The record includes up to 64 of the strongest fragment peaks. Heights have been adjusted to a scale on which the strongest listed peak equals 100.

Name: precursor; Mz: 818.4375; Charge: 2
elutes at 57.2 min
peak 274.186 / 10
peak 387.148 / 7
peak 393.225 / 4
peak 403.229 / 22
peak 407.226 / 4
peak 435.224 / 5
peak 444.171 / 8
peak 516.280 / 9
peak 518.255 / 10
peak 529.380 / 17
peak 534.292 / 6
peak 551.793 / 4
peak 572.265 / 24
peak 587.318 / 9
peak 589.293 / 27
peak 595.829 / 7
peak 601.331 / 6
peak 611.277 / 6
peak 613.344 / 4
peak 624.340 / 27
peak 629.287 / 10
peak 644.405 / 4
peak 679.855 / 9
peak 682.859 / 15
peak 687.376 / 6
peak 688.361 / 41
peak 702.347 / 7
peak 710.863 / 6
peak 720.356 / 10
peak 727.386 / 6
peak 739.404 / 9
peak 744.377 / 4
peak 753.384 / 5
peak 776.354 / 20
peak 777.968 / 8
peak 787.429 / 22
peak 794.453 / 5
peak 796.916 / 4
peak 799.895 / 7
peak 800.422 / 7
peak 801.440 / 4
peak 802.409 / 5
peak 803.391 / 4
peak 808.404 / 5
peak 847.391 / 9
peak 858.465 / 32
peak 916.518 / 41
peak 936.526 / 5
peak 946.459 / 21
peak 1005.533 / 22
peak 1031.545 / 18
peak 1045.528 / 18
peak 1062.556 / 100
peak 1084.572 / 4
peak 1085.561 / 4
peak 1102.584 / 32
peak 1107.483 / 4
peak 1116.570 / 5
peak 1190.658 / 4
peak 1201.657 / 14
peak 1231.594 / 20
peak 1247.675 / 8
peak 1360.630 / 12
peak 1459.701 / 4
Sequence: GTLYVADTGNDLIRK
Confidence: 0.99
Modified residues: none
Calculated monoisotopic mass: 1634.8628 Da
Error: -1.4 ppm
Intensity explained: 28%
Bond coverage: 8 of 14
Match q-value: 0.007
Residues the ladder does not order: G1-T2, T8-N10, L12-K15
Interpreted peaks:
  529.380 y4
  644.405 y5 +D
  916.518 y8 +TGN
  1031.545 y9 +D
  516.280 y9++
  1102.584 y10 +A
  551.793 y10++
  1201.657 y11 +V
  601.331 y11++
  682.859 y12++ +Y
  739.404 y13++ +L
  435.224 b4
  534.292 b5 +V
  720.356 b7 +AD
  1107.483 b11
  1084.572 y10-H2O
  1085.561 y10-NH3
  587.318 b6-H2O
  702.347 b7-H2O
  803.391 b8-H2O
  407.226 a4

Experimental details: Proteolytic enzyme: trypsin. Recorded with CID fragmentation (instrument: LTQ Orbitrap Velos).